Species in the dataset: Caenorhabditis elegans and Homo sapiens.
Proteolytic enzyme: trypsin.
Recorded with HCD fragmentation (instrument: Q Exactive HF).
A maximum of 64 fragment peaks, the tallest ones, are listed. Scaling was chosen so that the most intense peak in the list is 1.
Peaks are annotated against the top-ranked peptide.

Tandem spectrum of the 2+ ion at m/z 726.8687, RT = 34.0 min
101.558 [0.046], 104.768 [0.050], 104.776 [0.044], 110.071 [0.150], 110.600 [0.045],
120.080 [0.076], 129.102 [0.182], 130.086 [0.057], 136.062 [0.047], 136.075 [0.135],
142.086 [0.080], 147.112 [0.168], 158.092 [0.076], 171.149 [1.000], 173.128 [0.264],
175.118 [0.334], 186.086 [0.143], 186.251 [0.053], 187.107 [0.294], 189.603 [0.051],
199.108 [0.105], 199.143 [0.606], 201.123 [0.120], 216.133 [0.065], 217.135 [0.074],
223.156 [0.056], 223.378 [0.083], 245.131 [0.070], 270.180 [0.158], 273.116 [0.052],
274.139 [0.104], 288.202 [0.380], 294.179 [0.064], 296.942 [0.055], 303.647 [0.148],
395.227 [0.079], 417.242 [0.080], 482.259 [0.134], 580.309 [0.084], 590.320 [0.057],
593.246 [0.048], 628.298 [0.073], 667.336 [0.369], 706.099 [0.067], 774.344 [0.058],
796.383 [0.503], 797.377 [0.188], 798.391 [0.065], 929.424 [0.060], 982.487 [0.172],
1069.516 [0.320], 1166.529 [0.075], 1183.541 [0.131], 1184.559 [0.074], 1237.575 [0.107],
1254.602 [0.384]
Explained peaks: a2 (171.149), b2 (199.143), y6 (796.383), y10 (1254.602), y2 (288.202), y5 (667.336), y1 (175.118), y8 (1069.516), y7 (982.487), b3 (270.180), int. AN (186.086), imm Y (136.075), y9 (1183.541), y10-NH3 (1237.575), int. SK[Carboxymethyl] (274.139), y4 (580.309), y3 (417.242), y1-NH3 (158.092), y9-NH3 (1166.529), int. ANS (273.116)
Proposed peptide: VVANSK[Carboxymethyl]ESYELR
Reliability: 0.75
Competing matches: other (confidence 0.25)